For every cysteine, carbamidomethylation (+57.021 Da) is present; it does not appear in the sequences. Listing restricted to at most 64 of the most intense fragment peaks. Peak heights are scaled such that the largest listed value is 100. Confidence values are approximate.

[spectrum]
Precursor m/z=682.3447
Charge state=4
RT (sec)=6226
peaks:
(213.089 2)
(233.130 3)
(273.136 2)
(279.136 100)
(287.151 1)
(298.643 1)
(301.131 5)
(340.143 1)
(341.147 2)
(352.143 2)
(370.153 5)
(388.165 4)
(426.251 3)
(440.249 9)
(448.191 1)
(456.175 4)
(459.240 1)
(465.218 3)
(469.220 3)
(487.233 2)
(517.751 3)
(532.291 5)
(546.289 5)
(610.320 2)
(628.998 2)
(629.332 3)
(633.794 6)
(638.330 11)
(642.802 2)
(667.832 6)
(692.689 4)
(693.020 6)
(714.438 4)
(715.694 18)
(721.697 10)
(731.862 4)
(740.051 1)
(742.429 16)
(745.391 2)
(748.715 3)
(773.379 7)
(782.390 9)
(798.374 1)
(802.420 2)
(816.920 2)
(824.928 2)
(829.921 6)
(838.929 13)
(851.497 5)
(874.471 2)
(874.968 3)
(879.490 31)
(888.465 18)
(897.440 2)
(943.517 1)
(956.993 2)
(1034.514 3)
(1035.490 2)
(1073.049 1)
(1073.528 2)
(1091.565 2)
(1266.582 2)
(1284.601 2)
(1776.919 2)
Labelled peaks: 279.136 -> y2+; 465.218 -> y3+; 532.291 -> b4+; 742.429 -> b6+; 879.490 -> b7+; 440.249 -> b7++; 1091.565 -> b9+; 546.289 -> b9++; 610.320 -> b10++; 667.832 -> b11++; 731.862 -> b12++; 782.390 -> b13++; 838.929 -> b14++; 888.465 -> b15++; 956.993 -> b16++; 638.330 -> b16+++; 692.689 -> b17+++; 721.697 -> b18+++; 287.151 -> b2-NH3+; 773.379 -> b13-H2O++; 829.921 -> b14-H2O++; 1073.528 -> b18-NH3++; 714.438 -> a6+; 851.497 -> a7+; 213.089 -> internal-PD; 273.136 -> internal-HY-CO; 301.131 -> internal-HY; 341.147 -> internal-PDQ; 370.153 -> internal-HYS-H2O; 388.165 -> internal-HYS; 456.175 -> internal-PDQD; 487.233 -> internal-VHYS; 693.020 -> b17+++ iso1
Proposed peptide: FRVEPLHPDQDQTLVHYSVWPY (99%)
Elemental formula: C128H180N32O35
Calculated monoisotopic mass: 2725.3289 Da
Explained intensity: 78%
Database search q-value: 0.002
Measured neutral mass: 2725.350 Da
Peptide ends: one end was not made by the enzyme

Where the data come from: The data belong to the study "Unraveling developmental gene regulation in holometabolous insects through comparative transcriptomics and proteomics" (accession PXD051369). Organism of origin: Bombyx mori. The sample: material: whole animal; time: egg, freshly laid (white); stage: egg. Proteins were subjected to digestion with trypsin. The peptide ions were fragmented by HCD; the mass spectrometer was Orbitrap Exploris 480.